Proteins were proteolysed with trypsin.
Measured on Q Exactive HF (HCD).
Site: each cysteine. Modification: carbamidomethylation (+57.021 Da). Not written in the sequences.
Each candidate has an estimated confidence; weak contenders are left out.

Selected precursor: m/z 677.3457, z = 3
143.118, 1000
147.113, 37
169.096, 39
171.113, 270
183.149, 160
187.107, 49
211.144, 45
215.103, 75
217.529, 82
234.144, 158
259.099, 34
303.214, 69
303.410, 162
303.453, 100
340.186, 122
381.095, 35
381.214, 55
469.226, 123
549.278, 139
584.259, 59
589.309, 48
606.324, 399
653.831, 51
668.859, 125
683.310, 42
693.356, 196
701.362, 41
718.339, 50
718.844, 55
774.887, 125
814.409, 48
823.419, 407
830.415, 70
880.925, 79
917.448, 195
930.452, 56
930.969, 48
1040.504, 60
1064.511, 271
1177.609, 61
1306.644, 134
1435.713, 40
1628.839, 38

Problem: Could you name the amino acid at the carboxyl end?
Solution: It is lysine (K).

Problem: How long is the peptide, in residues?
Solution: Its length is 19 residues.

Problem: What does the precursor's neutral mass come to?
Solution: 2029.015 Da, i.e. (m/z − 1.00728) × 3.

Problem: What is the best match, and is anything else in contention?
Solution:
* GIVDPLEELFSHSPGAFSK (confidence 0.99)

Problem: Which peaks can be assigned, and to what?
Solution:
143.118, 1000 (a2)
147.113, 37 (y1)
169.096, 39 (unassigned)
171.113, 270 (b2)
183.149, 160 (PL-28 internal)
187.107, 49 (VD-28 internal)
211.144, 45 (PL internal)
215.103, 75 (VD internal)
217.529, 82 (unassigned)
234.144, 158 (y2)
259.099, 34 (unassigned)
303.214, 69 (unassigned)
303.410, 162 (unassigned)
303.453, 100 (unassigned)
340.186, 122 (PLE internal)
381.095, 35 (unassigned)
381.214, 55 (y3)
469.226, 123 (PLEE internal)
549.278, 139 (unassigned)
584.259, 59 (unassigned)
589.309, 48 (y11^2)
606.324, 399 (y6)
653.831, 51 (y12^2)
668.859, 125 (unassigned)
683.310, 42 (unassigned)
693.356, 196 (y7)
701.362, 41 (unassigned)
718.339, 50 (y13^2)
718.844, 55 (y13^2 iso1)
774.887, 125 (y14^2)
814.409, 48 (y15-18^2)
823.419, 407 (y15^2)
830.415, 70 (y8)
880.925, 79 (y16^2)
917.448, 195 (y9)
930.452, 56 (y17^2)
930.969, 48 (unassigned)
1040.504, 60 (unassigned)
1064.511, 271 (y10)
1177.609, 61 (y11)
1306.644, 134 (y12)
1435.713, 40 (unassigned)
1628.839, 38 (unassigned)